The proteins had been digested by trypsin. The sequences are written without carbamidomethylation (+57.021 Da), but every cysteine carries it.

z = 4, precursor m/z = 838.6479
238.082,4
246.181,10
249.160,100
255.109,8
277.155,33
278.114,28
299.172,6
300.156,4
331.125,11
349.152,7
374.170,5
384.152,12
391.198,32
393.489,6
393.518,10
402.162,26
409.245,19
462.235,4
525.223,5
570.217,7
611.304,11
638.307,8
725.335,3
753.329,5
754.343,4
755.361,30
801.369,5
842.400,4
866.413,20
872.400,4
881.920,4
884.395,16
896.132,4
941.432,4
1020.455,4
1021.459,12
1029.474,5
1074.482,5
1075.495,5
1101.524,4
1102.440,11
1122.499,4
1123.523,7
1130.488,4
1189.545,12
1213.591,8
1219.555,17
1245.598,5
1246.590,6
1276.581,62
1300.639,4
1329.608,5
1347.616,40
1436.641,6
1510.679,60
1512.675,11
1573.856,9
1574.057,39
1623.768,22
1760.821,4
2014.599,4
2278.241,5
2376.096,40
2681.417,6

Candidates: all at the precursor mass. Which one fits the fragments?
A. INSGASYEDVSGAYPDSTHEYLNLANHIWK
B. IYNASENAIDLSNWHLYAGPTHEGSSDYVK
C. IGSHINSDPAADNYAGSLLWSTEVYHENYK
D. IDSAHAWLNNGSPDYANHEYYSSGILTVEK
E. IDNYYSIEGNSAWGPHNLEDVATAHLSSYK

B, which is IYNASENAIDLSNWHLYAGPTHEGSSDYVK. Matched b and y fragment ions: 1 for A, 19 for B, 1 for C, 0 for D and 0 for E.

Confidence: confident, 99%
Annotation: y2 (246.18), y3 (409.25), y5 (611.30), y7 (755.36), y8 (884.40), y9 (1021.46), y10 (1122.50), y11 (1219.56), y12 (1276.58), y13 (1347.62), y14 (1510.68), y15 (1623.77), y16 (1760.82), y19++ (1074.48), y21 (2376.10), b2 (277.16), b3 (391.20), b4 (462.24), b23+++ (866.41), y13-H2O (1329.61), y16-NH3++ (872.40), b3-NH3 (374.17), a2 (249.16), internal YN (278.11), internal NAI (299.17), internal AID (300.16), internal SEN (331.13), internal YNA (349.15), internal NASE (402.16), internal SNWH (525.22)